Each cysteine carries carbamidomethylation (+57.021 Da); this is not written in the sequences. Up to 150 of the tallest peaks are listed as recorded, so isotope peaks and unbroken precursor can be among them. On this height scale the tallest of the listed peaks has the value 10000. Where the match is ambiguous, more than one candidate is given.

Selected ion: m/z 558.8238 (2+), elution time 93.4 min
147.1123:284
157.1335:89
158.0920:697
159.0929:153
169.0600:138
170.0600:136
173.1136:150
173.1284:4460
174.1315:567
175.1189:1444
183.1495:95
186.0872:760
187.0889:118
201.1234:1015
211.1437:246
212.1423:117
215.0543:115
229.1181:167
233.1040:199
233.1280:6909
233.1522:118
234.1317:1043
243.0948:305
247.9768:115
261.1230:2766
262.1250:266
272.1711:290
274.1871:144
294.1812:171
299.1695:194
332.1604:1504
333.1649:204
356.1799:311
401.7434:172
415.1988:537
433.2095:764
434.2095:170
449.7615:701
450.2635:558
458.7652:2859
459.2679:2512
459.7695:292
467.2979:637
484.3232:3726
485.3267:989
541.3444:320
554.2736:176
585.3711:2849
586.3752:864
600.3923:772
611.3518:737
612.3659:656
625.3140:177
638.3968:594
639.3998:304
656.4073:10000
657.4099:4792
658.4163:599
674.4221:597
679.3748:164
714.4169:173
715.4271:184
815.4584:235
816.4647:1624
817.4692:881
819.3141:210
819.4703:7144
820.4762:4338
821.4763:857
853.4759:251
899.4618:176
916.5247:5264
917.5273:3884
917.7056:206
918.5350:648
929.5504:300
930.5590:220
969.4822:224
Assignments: 175.1189 y1, 274.1871 y2, 484.3232 y4, 585.3711 y5, 656.4073 y6, 819.4703 y7, 916.5247 y8, 458.7652 y8++, 201.1234 b2, 158.0920 y1-NH3, 467.2979 y4-NH3, 638.3968 y6-H2O, 449.7615 y8-H2O++, 173.1284 a2, 183.1495 internal LP-CO, 211.1437 internal LP, 233.1280 internal PY-CO, 261.1230 internal PY, 332.1604 internal PYA, 433.2095 internal PYAT, 174.1315 a2 M+1, 234.1317 internal PY-CO M+1, 262.1250 internal PY M+1, 333.1649 internal PYA M+1, 434.2095 internal PYAT M+1, 450.2635 y8-H2O++ M+1, 459.2679 y8++ M+1, 459.7695 y8++ M+2, 485.3267 y4 M+1, 586.3752 y5 M+1, 639.3998 y6-H2O M+1, 657.4099 y6 M+1, 658.4163 y6 M+2, 820.4762 y7 M+1, 821.4763 y7 M+2, 917.5273 y8 M+1, 918.5350 y8 M+2
ID: SLPYATPLVR [99%]
Formula: C52H85N13O14; Calculated mass: 1115.6339 Da; Mass error: -0.8 ppm; Share of listed intensity explained: 86%; Species: Bdellovibrio bacteriovorus; Residues whose order the peaks leave open: S1-L2, P7-L8

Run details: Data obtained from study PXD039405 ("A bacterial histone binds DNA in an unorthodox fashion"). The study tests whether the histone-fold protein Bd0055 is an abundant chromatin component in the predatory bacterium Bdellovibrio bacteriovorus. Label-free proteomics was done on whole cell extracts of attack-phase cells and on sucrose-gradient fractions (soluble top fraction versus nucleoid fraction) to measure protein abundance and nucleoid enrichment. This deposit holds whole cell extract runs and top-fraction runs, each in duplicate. Recorded for this sample: organism: Bdellovibrio bacteriovorus; material: cells; extract: whole cell extract; method: Q Exactive, HCD, 120 min gradient. The proteins were cleaved with trypsin. The fragmentation method was HCD.